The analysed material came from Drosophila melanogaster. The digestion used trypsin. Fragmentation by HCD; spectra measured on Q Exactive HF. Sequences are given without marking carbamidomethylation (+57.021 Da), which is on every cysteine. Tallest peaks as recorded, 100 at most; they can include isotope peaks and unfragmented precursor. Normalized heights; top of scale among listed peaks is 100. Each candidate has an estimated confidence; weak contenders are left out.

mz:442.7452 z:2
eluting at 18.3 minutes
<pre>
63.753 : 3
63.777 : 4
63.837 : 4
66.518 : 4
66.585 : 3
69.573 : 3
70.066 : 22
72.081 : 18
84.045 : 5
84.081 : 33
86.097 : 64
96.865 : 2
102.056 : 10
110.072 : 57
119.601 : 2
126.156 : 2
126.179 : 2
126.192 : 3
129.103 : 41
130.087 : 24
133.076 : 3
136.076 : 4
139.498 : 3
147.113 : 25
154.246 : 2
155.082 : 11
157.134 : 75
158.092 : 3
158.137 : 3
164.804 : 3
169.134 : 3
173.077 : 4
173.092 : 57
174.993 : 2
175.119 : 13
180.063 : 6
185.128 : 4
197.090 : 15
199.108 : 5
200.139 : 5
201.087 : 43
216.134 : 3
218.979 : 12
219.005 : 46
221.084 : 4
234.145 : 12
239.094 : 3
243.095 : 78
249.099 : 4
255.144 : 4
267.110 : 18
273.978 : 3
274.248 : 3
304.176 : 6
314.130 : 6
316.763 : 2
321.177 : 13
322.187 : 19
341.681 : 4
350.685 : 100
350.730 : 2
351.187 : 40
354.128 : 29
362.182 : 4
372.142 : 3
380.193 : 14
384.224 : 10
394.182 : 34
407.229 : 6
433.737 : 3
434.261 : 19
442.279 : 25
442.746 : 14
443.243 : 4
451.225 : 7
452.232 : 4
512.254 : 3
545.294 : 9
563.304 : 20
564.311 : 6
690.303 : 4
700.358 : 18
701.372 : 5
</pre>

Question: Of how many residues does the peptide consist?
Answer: 8 residues in total.

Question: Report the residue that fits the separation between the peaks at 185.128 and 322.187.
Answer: Measured gap 137.059 versus residue mass 137.059: a match to histidine (H).

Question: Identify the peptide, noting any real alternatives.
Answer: {"AIHEISSK": "secure, 99%"}

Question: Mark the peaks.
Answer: 147.113 y1 +K, 234.145 y2 +S, 321.177 y3 +S, 434.261 y4 +I, 563.304 y5 +E, 700.358 y6 +H, 350.685 y6 2+, 407.229 y7 2+ +I, 185.128 b2 +AI, 322.187 b3 +H, 451.225 b4 +E, 129.103 y1-H2O, 130.087 y1-NH3, 216.134 y2-H2O, 545.294 y5-H2O, 341.681 y6-H2O 2+, 304.176 b3-H2O, 157.134 a2, 433.737 parent-H2O 2+, 442.746 parent 2+, 249.099 internal HE-H2O, 267.110 internal HE, 362.182 internal IHE-H2O, 380.193 internal IHE, 84.045 Imm-E-H2O, 84.081 Imm-K-NH3, 86.097 Imm-L/I, 102.056 Imm-E, 110.072 Imm-H, 158.137 a2 13C, 351.187 y6 2+ 13C, 443.243 parent 2+ 13C, 452.232 b4 13C, 564.311 y5 13C

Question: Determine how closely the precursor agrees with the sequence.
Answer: -0.5 ppm, based on a calculated m/z of 442.7454.

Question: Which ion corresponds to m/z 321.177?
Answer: m/z 321.177 is identified as y3, representing the last 3 residues (SSK), charge 1+.

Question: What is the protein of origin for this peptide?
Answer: Uncharacterized protein, isoform H (CG17926, M9NFP8), residues 1245 to 1252 (not unique: other genes encoding it, 4).